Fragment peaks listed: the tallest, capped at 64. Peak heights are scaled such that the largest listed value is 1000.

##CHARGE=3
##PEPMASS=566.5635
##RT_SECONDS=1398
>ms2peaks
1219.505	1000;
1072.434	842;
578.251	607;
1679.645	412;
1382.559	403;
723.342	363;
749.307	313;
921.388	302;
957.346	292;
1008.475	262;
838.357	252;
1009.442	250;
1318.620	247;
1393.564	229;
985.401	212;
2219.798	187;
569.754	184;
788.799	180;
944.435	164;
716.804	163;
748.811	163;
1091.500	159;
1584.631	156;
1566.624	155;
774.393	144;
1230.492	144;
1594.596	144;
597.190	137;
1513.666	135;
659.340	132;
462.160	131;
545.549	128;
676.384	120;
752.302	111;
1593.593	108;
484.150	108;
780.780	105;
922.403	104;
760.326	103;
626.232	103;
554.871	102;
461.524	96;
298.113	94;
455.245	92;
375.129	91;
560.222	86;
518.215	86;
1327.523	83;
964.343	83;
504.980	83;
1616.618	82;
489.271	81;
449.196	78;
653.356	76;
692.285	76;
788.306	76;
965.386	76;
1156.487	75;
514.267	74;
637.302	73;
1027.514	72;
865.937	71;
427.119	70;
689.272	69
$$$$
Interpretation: NSNYFSM[Oxidation]DSM[Oxidation]EGKR (99%)
Calculated mass: 1696.6821 Da
Precursor mass error: -7.9 ppm
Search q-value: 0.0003
Peak annotations:
1219.51	y_10
1072.43	y_9
1382.56	y_11
723.34	y_6
957.35	b_8-18
838.36	y_7
985.40	y_8
716.80	y_12-64^2+
748.81	y_12^2+
1566.62	y_13-17
659.34	y_6-64
462.16	b_4-17
461.52	y_11^3+
298.11	b_3-18
489.27	y_4

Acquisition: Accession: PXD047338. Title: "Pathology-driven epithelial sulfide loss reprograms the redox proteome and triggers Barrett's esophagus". Derived from Homo sapiens. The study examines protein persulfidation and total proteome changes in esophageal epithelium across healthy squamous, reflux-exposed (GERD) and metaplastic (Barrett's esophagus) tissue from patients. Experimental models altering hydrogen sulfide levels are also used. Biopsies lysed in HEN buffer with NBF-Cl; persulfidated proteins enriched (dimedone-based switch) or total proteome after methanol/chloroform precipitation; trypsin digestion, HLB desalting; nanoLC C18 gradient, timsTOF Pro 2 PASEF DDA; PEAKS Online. Recorded for this sample: material: esophageal biopsy. Protease: trypsin. The mass spectrometer was timsTOF Pro 2.